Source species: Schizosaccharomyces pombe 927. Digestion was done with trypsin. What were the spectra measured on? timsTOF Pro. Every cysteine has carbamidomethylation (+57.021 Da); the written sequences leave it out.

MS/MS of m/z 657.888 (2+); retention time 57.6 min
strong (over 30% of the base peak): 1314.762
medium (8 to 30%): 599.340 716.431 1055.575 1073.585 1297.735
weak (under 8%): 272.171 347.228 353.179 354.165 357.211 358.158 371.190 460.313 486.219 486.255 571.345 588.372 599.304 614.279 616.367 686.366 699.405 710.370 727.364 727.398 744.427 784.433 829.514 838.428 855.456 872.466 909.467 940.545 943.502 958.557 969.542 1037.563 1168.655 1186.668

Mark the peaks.
y3 +SLK: 347.228
y4 +L: 460.313
y5 +Q: 588.372
y6 +Q: 716.431
y7 +I: 829.514
y8 +E: 958.557
y9 +D: 1073.585
y10 +I: 1186.668
b3 +KID: 357.211
b4 +E: 486.255
b5 +I: 599.340
b6 +Q: 727.398
b7 +Q: 855.456
b9 +LS: 1055.575
b10 +L: 1168.655
y5-NH3: 571.345
y6-NH3: 699.405
y8-H2O: 940.545
b6-NH3: 710.370
b7-NH3: 838.428
b9-H2O: 1037.563
prec: 1314.762
internal IDE: 358.158
internal EIQ: 371.190
internal DEIQ: 486.219

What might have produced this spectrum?
  KIDEIQQLSLK	99%

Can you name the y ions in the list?
y3, y4, y5, y6, y7, y8, y9 and y10.

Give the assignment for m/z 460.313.
Assignment for m/z 460.313: y4, i.e. the last 4 residues (LSLK), charge 1+.

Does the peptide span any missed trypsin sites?
The enzyme failed to cut after K1, giving a count of 1.